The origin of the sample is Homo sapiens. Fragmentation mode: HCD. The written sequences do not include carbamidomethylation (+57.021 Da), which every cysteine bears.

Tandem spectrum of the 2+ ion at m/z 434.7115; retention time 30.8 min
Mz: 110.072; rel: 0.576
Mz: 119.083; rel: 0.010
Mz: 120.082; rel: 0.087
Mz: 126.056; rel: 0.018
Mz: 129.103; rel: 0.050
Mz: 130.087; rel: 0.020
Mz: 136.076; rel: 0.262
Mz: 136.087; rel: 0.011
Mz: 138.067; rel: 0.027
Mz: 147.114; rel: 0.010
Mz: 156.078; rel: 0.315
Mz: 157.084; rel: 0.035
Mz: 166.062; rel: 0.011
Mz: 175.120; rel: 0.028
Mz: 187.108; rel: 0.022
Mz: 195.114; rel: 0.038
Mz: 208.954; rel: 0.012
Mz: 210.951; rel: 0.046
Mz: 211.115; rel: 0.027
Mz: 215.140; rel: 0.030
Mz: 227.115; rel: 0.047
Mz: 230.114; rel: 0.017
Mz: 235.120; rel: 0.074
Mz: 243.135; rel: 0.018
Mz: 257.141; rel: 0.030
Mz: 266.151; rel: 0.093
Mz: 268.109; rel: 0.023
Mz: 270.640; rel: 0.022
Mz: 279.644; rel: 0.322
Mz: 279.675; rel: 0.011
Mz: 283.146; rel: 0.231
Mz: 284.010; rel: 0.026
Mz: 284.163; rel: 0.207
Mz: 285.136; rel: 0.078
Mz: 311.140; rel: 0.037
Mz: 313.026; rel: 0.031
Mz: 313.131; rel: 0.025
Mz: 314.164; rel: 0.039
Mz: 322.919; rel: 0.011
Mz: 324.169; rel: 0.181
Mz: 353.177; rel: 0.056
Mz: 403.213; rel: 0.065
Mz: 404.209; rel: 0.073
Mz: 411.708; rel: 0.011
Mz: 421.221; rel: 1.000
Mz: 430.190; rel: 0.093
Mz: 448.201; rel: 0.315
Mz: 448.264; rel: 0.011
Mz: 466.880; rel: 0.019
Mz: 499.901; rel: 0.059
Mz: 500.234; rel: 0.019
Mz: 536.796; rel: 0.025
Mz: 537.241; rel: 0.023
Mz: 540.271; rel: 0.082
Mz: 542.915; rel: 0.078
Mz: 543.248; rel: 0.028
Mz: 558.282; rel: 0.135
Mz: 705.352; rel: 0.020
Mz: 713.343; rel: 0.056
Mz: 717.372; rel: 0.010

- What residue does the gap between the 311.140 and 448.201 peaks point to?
  Between the peaks lies a gap of 137.061, matching histidine (H), for which the residue mass is 137.059.

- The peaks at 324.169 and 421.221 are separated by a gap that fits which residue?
  Spacing 97.052 -> proline (P), residue mass 97.053.

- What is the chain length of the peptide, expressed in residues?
  Its length is 7 residues.

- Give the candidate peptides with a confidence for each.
  YFHPPAH
Assignment confidence: secure

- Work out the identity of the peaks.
  - 110.07: Imm-H
- 120.08: Imm-F
- 136.08: Imm-Y
- 138.07: y1-H2O
- 156.08: y1
- 195.11: PP internal
- 211.12: y4^2
- 227.12: y2
- 235.12: HP internal
- 257.14: FH-CO internal
- 266.15: PPA internal
- 279.64: y5^2
- 283.15: a2
- 285.14: FH internal
- 311.14: b2
- 324.17: y3
- 353.18: y6^2
- 403.21: y4-H2O
- 421.22: y4
- 430.19: b3-H2O
- 448.20: b3
- 558.28: y5
- 705.35: y6
- 713.34: b6

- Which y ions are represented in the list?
  y1, y2, y3, y4, y5 and y6.

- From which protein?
  Muscleblind-like protein 1 (MBNL1, Q9NR56), residues 236 to 242; it is shared, with other genes numbering 2.